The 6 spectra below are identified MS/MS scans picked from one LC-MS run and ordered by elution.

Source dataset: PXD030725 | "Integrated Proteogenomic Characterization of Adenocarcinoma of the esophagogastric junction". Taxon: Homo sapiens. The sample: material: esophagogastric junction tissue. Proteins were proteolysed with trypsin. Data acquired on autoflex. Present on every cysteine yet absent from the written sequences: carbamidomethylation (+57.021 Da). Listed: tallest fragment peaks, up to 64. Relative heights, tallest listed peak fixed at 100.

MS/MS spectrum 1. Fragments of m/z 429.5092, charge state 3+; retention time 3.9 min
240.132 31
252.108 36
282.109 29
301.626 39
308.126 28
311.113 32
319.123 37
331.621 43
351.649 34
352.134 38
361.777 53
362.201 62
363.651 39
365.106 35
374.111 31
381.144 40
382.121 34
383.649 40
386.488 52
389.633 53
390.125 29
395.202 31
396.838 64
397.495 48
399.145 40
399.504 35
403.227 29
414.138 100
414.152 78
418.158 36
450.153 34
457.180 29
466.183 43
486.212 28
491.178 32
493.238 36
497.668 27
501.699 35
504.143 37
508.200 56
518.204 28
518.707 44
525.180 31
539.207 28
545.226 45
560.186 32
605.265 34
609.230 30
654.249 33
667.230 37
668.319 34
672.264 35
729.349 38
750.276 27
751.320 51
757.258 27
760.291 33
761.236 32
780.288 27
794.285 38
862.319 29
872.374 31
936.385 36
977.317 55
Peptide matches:
#1 NHM[+15.9949]HEEMSQK - 90%
Explained peaks:
240.132 31 ?
252.108 36 b2
282.109 29 ?
301.626 39 ?
308.126 28 ?
311.113 32 ?
319.123 37 ?
331.621 43 ?
351.649 34 ?
352.134 38 ?
361.777 53 ?
362.201 62 y3
363.651 39 ?
365.106 35 ?
374.111 31 ?
381.144 40 ?
382.121 34 b3-NH3
383.649 40 ?
386.488 52 ?
389.633 53 ?
390.125 29 ?
395.202 31 ?
396.838 64 ?
397.495 48 ?
399.145 40 b3
399.504 35 ?
403.227 29 ?
414.138 100 ?
414.152 78 ?
418.158 36 ?
450.153 34 ?
457.180 29 ?
466.183 43 ?
486.212 28 y8-CH4SO(2+)
491.178 32 ?
493.238 36 y4
497.668 27 b8-H2O(2+)
501.699 35 ?
504.143 37 ?
508.200 56 ?
518.204 28 y8(2+)
518.707 44 ?
525.180 31 ?
539.207 28 ?
545.226 45 ?
560.186 32 ?
605.265 34 y5-NH3
609.230 30 ?
654.249 33 ?
667.230 37 ?
668.319 34 ?
672.264 35 ?
729.349 38 ?
750.276 27 ?
751.320 51 y6
757.258 27 ?
760.291 33 ?
761.236 32 ?
780.288 27 ?
794.285 38 b6
862.319 29 ?
872.374 31 ?
936.385 36 ?
977.317 55 ?

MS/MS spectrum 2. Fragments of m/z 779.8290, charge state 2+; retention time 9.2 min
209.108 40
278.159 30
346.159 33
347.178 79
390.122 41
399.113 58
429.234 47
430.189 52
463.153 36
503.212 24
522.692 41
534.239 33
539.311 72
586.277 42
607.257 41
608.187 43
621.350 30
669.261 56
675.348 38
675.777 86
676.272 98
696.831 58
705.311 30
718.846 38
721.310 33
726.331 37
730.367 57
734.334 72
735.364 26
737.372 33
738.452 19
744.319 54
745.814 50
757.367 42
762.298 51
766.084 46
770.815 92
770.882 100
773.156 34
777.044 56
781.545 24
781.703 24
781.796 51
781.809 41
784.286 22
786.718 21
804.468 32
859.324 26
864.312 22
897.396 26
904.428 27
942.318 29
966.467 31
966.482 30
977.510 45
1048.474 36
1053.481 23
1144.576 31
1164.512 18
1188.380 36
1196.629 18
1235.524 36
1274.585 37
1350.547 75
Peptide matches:
#1 AHHCSACDSCILK - 90%
Explained peaks:
209.108 40 ?
278.159 30 ?
346.159 33 b3
347.178 79 ?
390.122 41 ?
399.113 58 ?
429.234 47 ?
430.189 52 ?
463.153 36 ?
503.212 24 ?
522.692 41 ?
534.239 33 ?
539.311 72 ?
586.277 42 ?
607.257 41 ?
608.187 43 ?
621.350 30 ?
669.261 56 ?
675.348 38 ?
675.777 86 y11(2+)
676.272 98 y11(2+) isotope
696.831 58 ?
705.311 30 ?
718.846 38 ?
721.310 33 ?
726.331 37 ?
730.367 57 ?
734.334 72 ?
735.364 26 y6
737.372 33 ?
738.452 19 ?
744.319 54 ?
745.814 50 ?
757.367 42 ?
762.298 51 ?
766.084 46 ?
770.815 92 parent-H2O(2+)
770.882 100 ?
773.156 34 ?
777.044 56 ?
781.545 24 ?
781.703 24 ?
781.796 51 ?
781.809 41 ?
784.286 22 ?
786.718 21 ?
804.468 32 ?
859.324 26 ?
864.312 22 ?
897.396 26 ?
904.428 27 ?
942.318 29 ?
966.467 31 ?
966.482 30 ?
977.510 45 ?
1048.474 36 ?
1053.481 23 ?
1144.576 31 ?
1164.512 18 ?
1188.380 36 ?
1196.629 18 ?
1235.524 36 ?
1274.585 37 ?
1350.547 75 y11

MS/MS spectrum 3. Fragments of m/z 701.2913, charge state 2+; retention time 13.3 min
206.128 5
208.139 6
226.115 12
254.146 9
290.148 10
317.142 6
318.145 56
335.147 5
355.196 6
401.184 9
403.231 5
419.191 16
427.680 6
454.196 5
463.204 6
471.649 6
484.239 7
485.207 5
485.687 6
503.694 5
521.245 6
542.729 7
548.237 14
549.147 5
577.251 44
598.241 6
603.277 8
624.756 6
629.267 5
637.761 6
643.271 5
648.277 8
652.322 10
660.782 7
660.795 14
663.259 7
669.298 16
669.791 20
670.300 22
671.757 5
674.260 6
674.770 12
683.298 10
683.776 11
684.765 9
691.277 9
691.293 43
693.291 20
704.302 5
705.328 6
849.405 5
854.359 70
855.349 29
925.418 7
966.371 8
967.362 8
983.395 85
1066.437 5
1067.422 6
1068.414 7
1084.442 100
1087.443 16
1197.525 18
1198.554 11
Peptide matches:
#1 M[+15.9949]GITEYNNQCR - 99%
Explained peaks:
206.128 5 ?
208.139 6 ?
226.115 12 ?
254.146 9 b3-CH4SO
290.148 10 a3
317.142 6 ?
318.145 56 b3
335.147 5 y2
355.196 6 b4-CH4SO
401.184 9 b4-H2O
403.231 5 ?
419.191 16 b4
427.680 6 y6(2+)
454.196 5 ?
463.204 6 y3
471.649 6 ?
484.239 7 b5-CH4SO
485.207 5 ?
485.687 6 ?
503.694 5 ?
521.245 6 ?
542.729 7 y8(2+)
548.237 14 b5
549.147 5 ?
577.251 44 y4
598.241 6 ?
603.277 8 ?
624.756 6 ?
629.267 5 ?
637.761 6 ?
643.271 5 ?
648.277 8 ?
652.322 10 ?
660.782 7 ?
660.795 14 ?
663.259 7 ?
669.298 16 parent-CH4SO(2+)
669.791 20 ?
670.300 22 ?
671.757 5 ?
674.260 6 y5-NH3
674.770 12 ?
683.298 10 ?
683.776 11 ?
684.765 9 ?
691.277 9 ?
691.293 43 y5
693.291 20 b6-H2O
704.302 5 ?
705.328 6 ?
849.405 5 ?
854.359 70 y6
855.349 29 ?
925.418 7 ?
966.371 8 y7-NH3
967.362 8 ?
983.395 85 y7
1066.437 5 y8-H2O
1067.422 6 y8-NH3
1068.414 7 ?
1084.442 100 y8
1087.443 16 ?
1197.525 18 y9
1198.554 11 ?

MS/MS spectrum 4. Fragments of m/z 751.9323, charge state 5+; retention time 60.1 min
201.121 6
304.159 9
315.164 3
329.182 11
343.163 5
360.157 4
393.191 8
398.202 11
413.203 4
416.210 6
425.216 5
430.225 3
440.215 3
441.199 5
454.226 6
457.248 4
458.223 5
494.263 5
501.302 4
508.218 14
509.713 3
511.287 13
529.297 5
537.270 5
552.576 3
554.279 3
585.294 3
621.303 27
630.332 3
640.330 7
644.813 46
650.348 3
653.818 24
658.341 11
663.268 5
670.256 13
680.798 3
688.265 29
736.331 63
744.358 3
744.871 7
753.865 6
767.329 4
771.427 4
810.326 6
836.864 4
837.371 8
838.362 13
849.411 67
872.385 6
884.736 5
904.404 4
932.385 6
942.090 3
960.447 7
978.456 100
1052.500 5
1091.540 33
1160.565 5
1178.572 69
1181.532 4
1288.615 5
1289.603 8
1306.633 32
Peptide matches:
#1 GAHGDSYPFDGPGNTLAHAFAPGTGLGGDAHFDEDER - 90%
Explained peaks:
201.121 6 ?
304.159 9 y2
315.164 3 ?
329.182 11 ?
343.163 5 ?
360.157 4 ?
393.191 8 ?
398.202 11 ?
413.203 4 ?
416.210 6 ?
425.216 5 ?
430.225 3 ?
440.215 3 ?
441.199 5 ?
454.226 6 ?
457.248 4 ?
458.223 5 ?
494.263 5 ?
501.302 4 ?
508.218 14 ?
509.713 3 y8(2+)
511.287 13 ?
529.297 5 ?
537.270 5 ?
552.576 3 ?
554.279 3 ?
585.294 3 ?
621.303 27 ?
630.332 3 ?
640.330 7 ?
644.813 46 ?
650.348 3 ?
653.818 24 ?
658.341 11 ?
663.268 5 y5
670.256 13 b7-H2O
680.798 3 y12(2+)
688.265 29 b7
736.331 63 ?
744.358 3 ?
744.871 7 ?
753.865 6 ?
767.329 4 ?
771.427 4 ?
810.326 6 y6
836.864 4 y16(2+)
837.371 8 y16(2+) isotope
838.362 13 ?
849.411 67 ?
872.385 6 y17(2+)
884.736 5 y26(3+)
904.404 4 ?
932.385 6 b9
942.090 3 y28(3+)
960.447 7 ?
978.456 100 ?
1052.500 5 ?
1091.540 33 ?
1160.565 5 ?
1178.572 69 ?
1181.532 4 ?
1288.615 5 ?
1289.603 8 ?
1306.633 32 ?

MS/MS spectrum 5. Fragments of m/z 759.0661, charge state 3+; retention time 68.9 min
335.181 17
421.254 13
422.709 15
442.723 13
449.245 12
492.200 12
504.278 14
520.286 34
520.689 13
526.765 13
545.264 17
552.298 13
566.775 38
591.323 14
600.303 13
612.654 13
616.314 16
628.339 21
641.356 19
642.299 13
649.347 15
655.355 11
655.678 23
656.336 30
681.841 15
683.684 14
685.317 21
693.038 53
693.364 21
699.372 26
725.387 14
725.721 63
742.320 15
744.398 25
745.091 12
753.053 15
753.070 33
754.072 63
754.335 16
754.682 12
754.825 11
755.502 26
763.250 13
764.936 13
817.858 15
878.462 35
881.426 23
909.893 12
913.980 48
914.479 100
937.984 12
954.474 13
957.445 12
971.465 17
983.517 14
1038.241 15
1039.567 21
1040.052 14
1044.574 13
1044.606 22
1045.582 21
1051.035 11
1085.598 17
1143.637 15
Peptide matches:
#1 TPLHAAAFADHVECLQLLLR - 90%
Explained peaks:
335.181 17 ?
421.254 13 a4
422.709 15 ?
442.723 13 ?
449.245 12 b4
492.200 12 ?
504.278 14 ?
520.286 34 b5
520.689 13 ?
526.765 13 ?
545.264 17 ?
552.298 13 ?
566.775 38 b11(2+)
591.323 14 b6
600.303 13 ?
612.654 13 ?
616.314 16 b12(2+)
628.339 21 ?
641.356 19 ?
642.299 13 ?
649.347 15 ?
655.355 11 ?
655.678 23 ?
656.336 30 ?
681.841 15 ?
683.684 14 ?
685.317 21 ?
693.038 53 y18(3+)
693.364 21 ?
699.372 26 ?
725.387 14 y12-NH3(2+)
725.721 63 ?
742.320 15 ?
744.398 25 ?
745.091 12 ?
753.053 15 ?
753.070 33 parent-H2O(3+)
754.072 63 ?
754.335 16 ?
754.682 12 ?
754.825 11 ?
755.502 26 y6
763.250 13 ?
764.936 13 ?
817.858 15 ?
878.462 35 y15(2+)
881.426 23 b16(2+)
909.893 12 ?
913.980 48 y16(2+)
914.479 100 y16(2+) isotope
937.984 12 ?
954.474 13 ?
957.445 12 ?
971.465 17 ?
983.517 14 ?
1038.241 15 ?
1039.567 21 ?
1040.052 14 ?
1044.574 13 y8
1044.606 22 ?
1045.582 21 ?
1051.035 11 b19(2+)
1085.598 17 ?
1143.637 15 y9

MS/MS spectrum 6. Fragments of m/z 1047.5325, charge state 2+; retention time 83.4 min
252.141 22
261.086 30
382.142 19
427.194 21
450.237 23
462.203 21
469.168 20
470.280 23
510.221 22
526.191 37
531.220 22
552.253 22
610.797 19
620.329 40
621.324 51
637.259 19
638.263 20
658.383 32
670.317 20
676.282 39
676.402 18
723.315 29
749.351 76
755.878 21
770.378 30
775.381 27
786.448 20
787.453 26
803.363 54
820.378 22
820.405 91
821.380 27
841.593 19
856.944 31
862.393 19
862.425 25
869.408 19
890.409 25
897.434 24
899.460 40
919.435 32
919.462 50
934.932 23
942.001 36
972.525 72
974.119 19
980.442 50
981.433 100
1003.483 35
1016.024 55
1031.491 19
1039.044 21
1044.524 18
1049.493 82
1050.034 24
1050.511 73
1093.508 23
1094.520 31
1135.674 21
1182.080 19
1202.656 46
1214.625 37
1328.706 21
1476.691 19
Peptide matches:
#1 YM[+15.9949]ASGPVVAMVWQGLDVVR - 90%
Explained peaks:
252.141 22 ?
261.086 30 ?
382.142 19 b3
427.194 21 ?
450.237 23 ?
462.203 21 ?
469.168 20 b4
470.280 23 y4-H2O
510.221 22 ?
526.191 37 b5
531.220 22 ?
552.253 22 ?
610.797 19 ?
620.329 40 ?
621.324 51 ?
637.259 19 ?
638.263 20 ?
658.383 32 y6
670.317 20 ?
676.282 39 ?
676.402 18 ?
723.315 29 ?
749.351 76 ?
755.878 21 ?
770.378 30 ?
775.381 27 ?
786.448 20 y7
787.453 26 ?
803.363 54 b8-H2O
820.378 22 ?
820.405 91 ?
821.380 27 b8
841.593 19 ?
856.944 31 y16(2+)
862.393 19 ?
862.425 25 ?
869.408 19 ?
890.409 25 ?
897.434 24 ?
899.460 40 ?
919.435 32 ?
919.462 50 ?
934.932 23 ?
942.001 36 ?
972.525 72 y8
974.119 19 ?
980.442 50 ?
981.433 100 ?
1003.483 35 ?
1016.024 55 ?
1031.491 19 ?
1039.044 21 ?
1044.524 18 ?
1049.493 82 ?
1050.034 24 ?
1050.511 73 ?
1093.508 23 ?
1094.520 31 ?
1135.674 21 ?
1182.080 19 ?
1202.656 46 y10
1214.625 37 ?
1328.706 21 ?
1476.691 19 b14-NH3